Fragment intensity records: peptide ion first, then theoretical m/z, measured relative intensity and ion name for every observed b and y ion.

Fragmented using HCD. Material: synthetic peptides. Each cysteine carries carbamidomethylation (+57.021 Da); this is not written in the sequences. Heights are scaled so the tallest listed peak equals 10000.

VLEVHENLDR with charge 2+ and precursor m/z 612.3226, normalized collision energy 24
175.12,"2849" [y1] 213.16,"5239" [b2]
290.15,"849" [y2] 342.20,"6504" [b3]
392.19,"3816" [y6++] 403.23,"376" [y3]
441.27,"1689" [b4] 441.73,"5586" [y7++]
506.25,"10000" [y8++] 517.27,"1917" [y4]
525.27,"181" [b9++] 562.79,"7412" [y9++]
578.33,"2206" [b5] 646.32,"4692" [y5]
707.37,"1193" [b6] 783.37,"9351" [y6]
821.42,"300" [b7] 882.44,"3499" [y7]
934.50,"344" [b8] 1011.49,"4812" [y8]
1049.53,"1505" [b9] 1124.57,"335" [y9]

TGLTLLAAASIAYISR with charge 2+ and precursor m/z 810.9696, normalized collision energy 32
159.08,"436" [b2] 175.12,"733" [y1]
262.15,"643" [y2] 272.16,"1508" [b3]
373.21,"1487" [b4] 375.24,"498" [y3]
486.29,"1333" [b5] 538.30,"1037" [y4]
599.38,"539" [b6] 609.34,"1541" [y5]
670.41,"377" [b7] 722.42,"1087" [y6]
741.45,"272" [b8] 809.45,"3206" [y7]
812.49,"207" [b9] 880.49,"4692" [y8]
899.52,"137" [b10] 951.53,"6543" [y9]
1022.56,"10000" [y10] 1135.65,"6172" [y11]
1248.73,"1886" [y12] 1349.78,"896" [y13]

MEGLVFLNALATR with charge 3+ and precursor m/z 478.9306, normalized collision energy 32
175.12,"3774" [y1] 261.09,"1755" [b2]
276.17,"526" [y2] 318.11,"1851" [b3]
347.20,"10000" [y3] 431.20,"2522" [b4]
460.29,"8174" [y4] 530.26,"2678" [b5]
531.32,"5078" [y5] 587.85,"602" [y11++]
645.37,"6899" [y6] 677.33,"4167" [b6]
758.45,"1678" [y7] 790.42,"880" [b7]
904.46,"715" [b8] 905.52,"748" [y8]

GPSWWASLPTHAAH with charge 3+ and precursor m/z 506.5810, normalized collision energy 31
155.08,"3572" [b2] 156.08,"3984" [y1]
218.11,"514" [y4++] 227.11,"952" [y2]
242.11,"2620" [b3] 268.63,"189" [y5++]
298.15,"1251" [y3] 317.16,"6953" [y6++]
373.70,"914" [y7++] 417.22,"825" [y8++]
428.19,"684" [b4] 435.21,"2073" [y4]
452.74,"1770" [y9++] 536.26,"1537" [y5]
545.78,"2053" [y10++] 614.27,"229" [b5]
633.31,"10000" [y6] 638.81,"385" [y11++]
682.33,"516" [y12++] 685.31,"263" [b6]
746.39,"1002" [y7] 772.34,"382" [b7]
833.43,"2568" [y8] 885.43,"91" [b8]
904.46,"2255" [y9] 1090.54,"720" [y10]

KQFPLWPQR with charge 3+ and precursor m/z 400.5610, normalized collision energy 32
175.12,"4019" [y1] 200.62,"820" [y3++]
257.16,"163" [b2] 303.18,"792" [y2]
400.23,"10000" [y3] 404.23,"1219" [b3]
501.28,"531" [b4] 614.37,"1193" [b5]
699.39,"97" [y5]

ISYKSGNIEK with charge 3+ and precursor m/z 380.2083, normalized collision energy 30
147.11,"3701" [y1] 201.12,"909" [b2]
276.16,"5234" [y2] 388.22,"2913" [y7++]
389.24,"869" [y3] 469.75,"1006" [y8++]
503.28,"174" [y4] 513.27,"3018" [y9++]
560.30,"1343" [y5] 647.34,"10000" [y6]
750.38,"647" [b7] 775.43,"5283" [y7]

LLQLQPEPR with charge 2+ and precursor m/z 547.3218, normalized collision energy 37
175.12,"766" [y1] 227.18,"2256" [b2]
249.64,"421" [y4++] 272.17,"9932" [y2]
355.23,"3350" [b3] 370.21,"733" [y6++]
401.21,"323" [y3] 468.32,"324" [b4]
498.27,"10000" [y4] 626.33,"3079" [y5]
739.41,"5913" [y6] 867.47,"4846" [y7]
980.55,"539" [y8]

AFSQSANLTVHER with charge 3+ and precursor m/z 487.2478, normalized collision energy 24
175.12,"211" [y1] 219.11,"2372" [b2]
221.11,"118" [y3++] 270.65,"87" [y4++]
304.16,"324" [y2] 306.14,"394" [b3]
321.17,"197" [y5++] 377.71,"139" [y6++]
434.20,"60" [b4] 434.74,"399" [y7++]
441.22,"1025" [y3] 470.25,"702" [y8++]
513.77,"3584" [y9++] 521.24,"69" [b5]
540.29,"874" [y4] 577.80,"1108" [y10++]
578.79,"65" [b11++] 592.27,"19" [b6]
621.32,"10000" [y11++] 641.34,"1388" [y5]
694.85,"433" [y12++] 706.32,"40" [b7]
754.42,"409" [y6] 819.40,"26" [b8]
868.46,"525" [y7] 920.45,"17" [b9]
939.50,"329" [y8] 1026.53,"886" [y9]

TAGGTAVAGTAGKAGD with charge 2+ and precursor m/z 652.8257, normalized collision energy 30
134.04,"262" [y1] 173.09,"2795" [b2]
191.07,"363" [y2] 230.11,"757" [b3]
262.10,"464" [y3] 287.14,"1777" [b4]
388.18,"750" [b5] 390.20,"762" [y4]
447.22,"2430" [y5] 459.22,"1737" [b6]
518.26,"1874" [y6] 522.28,"766" [b13++]
558.29,"1654" [b7] 566.78,"174" [y14++]
602.30,"153" [y15++] 619.30,"1366" [y7]
629.33,"445" [b8] 676.33,"6270" [y8]
686.35,"251" [b9] 747.36,"10000" [y9]
787.39,"195" [b10] 846.43,"4121" [y10]
917.47,"2695" [y11] 1018.52,"657" [y12]
1043.55,"163" [b13] 1075.54,"629" [y13]
1132.56,"2380" [y14] 1203.60,"130" [y15]

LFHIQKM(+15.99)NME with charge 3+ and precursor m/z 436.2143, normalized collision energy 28
148.06,"10000" [y1] 261.16,"911" [b2]
279.10,"1587" [y2] 398.22,"9224" [b3]
457.75,"564" [b7++] 511.30,"1436" [b4]
514.77,"2494" [b8++] 523.74,"3589" [y8++]
540.18,"305" [y4] 580.29,"322" [b9++]
597.28,"4900" [y9++] 668.27,"1354" [y5]
767.46,"798" [b6] 796.33,"889" [y6]
909.42,"1765" [y7]

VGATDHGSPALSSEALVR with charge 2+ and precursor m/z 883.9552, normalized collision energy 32
157.10,"416" [b2] 175.12,"1353" [y1]
228.13,"410" [b3] 274.19,"327" [y2]
329.18,"320" [b4] 387.27,"198" [y3]
444.21,"395" [b5] 458.31,"1196" [y4]
581.27,"2249" [b6] 638.29,"1350" [b7]
655.30,"185" [b14++] 662.35,"4011" [y13++]
674.38,"772" [y6] 690.82,"195" [b15++]
719.87,"795" [y14++] 725.32,"2754" [b8]
761.42,"1890" [y7] 770.39,"1223" [y15++]
796.90,"417" [b17++] 805.91,"897" [y16++]
834.42,"1807" [y17++] 874.50,"991" [y8]
893.41,"494" [b10] 945.54,"504" [y9]
1006.50,"574" [b11] 1042.59,"10000" [y10]
1129.62,"2917" [y11] 1186.64,"8315" [y12]
1323.70,"1472" [y13] 1380.64,"405" [b15]
1438.73,"795" [y14] 1493.72,"251" [b16]
1592.79,"218" [b17]

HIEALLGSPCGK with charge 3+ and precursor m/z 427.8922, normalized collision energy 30
147.11,"1987" [y1] 204.13,"1090" [y2]
231.11,"1172" [y4++] 251.15,"3113" [b2]
274.63,"338" [y5++] 364.16,"2020" [y3]
380.19,"1509" [b3] 451.23,"9526" [b4]
461.22,"8774" [y4] 548.25,"1616" [y5]
564.31,"10000" [b5] 605.27,"8550" [y6]
718.36,"1495" [y7] 734.42,"329" [b7]

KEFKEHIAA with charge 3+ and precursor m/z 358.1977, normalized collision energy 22
161.09,"3977" [y2] 258.14,"258" [b2]
274.18,"276" [y3] 334.69,"76" [y6++]
400.21,"10000" [b6++] 405.21,"621" [b3]
408.22,"1094" [y7++] 411.24,"115" [y4]
456.75,"7964" [b7++] 472.75,"1068" [y8++]
492.27,"5928" [b8++] 533.31,"52" [b4]
540.28,"301" [y5] 668.37,"128" [y6]
799.41,"411" [b6]